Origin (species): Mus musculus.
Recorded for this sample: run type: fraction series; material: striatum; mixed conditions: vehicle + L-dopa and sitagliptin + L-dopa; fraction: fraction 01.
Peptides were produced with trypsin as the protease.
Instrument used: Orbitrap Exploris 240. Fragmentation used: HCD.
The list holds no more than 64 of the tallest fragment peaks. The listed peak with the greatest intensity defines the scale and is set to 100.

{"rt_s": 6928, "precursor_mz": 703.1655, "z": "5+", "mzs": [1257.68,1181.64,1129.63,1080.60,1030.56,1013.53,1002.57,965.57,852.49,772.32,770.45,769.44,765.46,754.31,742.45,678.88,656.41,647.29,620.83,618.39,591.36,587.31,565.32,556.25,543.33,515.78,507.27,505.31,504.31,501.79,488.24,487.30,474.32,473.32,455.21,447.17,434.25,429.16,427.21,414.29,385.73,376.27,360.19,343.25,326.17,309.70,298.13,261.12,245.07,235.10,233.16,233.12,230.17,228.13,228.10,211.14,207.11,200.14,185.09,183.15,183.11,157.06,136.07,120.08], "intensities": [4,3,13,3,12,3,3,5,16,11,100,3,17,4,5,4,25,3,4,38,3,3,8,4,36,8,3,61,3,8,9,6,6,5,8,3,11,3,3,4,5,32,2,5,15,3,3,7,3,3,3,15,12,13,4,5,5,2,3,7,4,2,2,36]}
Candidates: {"[TMT6plex]-IAELNPYVQVSSSSAPLDETTDLSFLEK[TMT6plex]": "99%"}
PTMs: a TMT 6/10/11-plex tag on the N-terminus and a TMT 6/10/11-plex tag on K28 | Chemical formula: C151[13C]8H253N33[15N]2O53 | Calculated mass: 3510.8387 Da | Explained intensity: 83% | From protein: Ubiquitin-like modifier-activating enzyme 6 (Uba6, Q8C7R4) | Taxon: Mus musculus | Neutral mass: 3510.791 Da | Order not shown by the fragments: P6-Y7, V10-T20
Peak labels: 120.08 imm. F; 136.07 imm. Y; 183.15 PL-CO internal; 200.14 LN-CO internal; 207.11 SF-CO internal; 211.14 PL internal; 228.13 LN internal; 230.17 intact tag; 233.12 PY-CO internal; 235.10 SF internal; 245.07 DE internal; 261.12 PY internal; 309.70 y3^2; 326.17 PLD internal; 343.25 b1; 360.19 PYV internal; 376.27 y1; 414.29 b2; 447.17 DETT internal; 455.21 PLDE internal; 487.30 y2-H2O; 488.24 LNPY internal; 505.31 y2; 543.33 b3; 556.25 PLDET internal; 587.31 PYVQV internal; 618.39 y3; 656.41 b4; 742.45 a5; 765.46 y4; 770.45 b5; 852.49 y5; 965.57 y6; 1002.57 a7; 1013.53 b7-NH3; 1030.56 b7; 1080.60 y7; 1129.63 b8; 1181.64 y8; 1257.68 b9